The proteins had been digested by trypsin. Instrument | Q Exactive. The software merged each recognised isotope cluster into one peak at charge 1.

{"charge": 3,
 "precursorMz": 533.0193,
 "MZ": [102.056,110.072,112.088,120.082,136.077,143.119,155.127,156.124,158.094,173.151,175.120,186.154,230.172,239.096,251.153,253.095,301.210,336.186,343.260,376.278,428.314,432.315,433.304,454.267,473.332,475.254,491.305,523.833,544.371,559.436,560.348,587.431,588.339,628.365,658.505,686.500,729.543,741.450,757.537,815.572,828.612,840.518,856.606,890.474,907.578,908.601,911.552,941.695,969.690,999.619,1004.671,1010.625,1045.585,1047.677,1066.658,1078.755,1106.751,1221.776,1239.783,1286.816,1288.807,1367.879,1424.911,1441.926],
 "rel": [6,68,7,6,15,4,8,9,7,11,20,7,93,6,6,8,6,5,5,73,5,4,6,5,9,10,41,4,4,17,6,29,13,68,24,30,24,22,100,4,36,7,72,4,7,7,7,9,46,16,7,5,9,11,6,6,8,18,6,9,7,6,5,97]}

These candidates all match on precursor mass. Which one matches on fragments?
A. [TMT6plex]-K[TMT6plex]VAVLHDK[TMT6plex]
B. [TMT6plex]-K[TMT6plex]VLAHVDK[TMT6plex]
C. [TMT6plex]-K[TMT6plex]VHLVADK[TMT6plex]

A, peptide [TMT6plex]-K[TMT6plex]VAVLHDK[TMT6plex]. Totals of matched b and y ions: 14 for A, 8 for B and 8 for C.

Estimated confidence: 99%
Peak identities: 110.072 = H immonium | 230.172 = intact tag | 251.153 = int LH | 253.095 = int HD | 376.278 = y1 | 491.305 = y2 | 559.436 = a1 | 587.431 = b1 | 628.365 = y3 | 658.505 = a2 | 686.500 = b2 | 729.543 = a3 | 741.450 = y4 | 757.537 = b3 | 828.612 = a4 | 840.518 = y5 | 856.606 = b4 | 911.552 = y6 | 941.695 = a5 | 969.690 = b5 | 1010.625 = y7 | 1078.755 = a6 | 1106.751 = b6 | 1221.776 = b7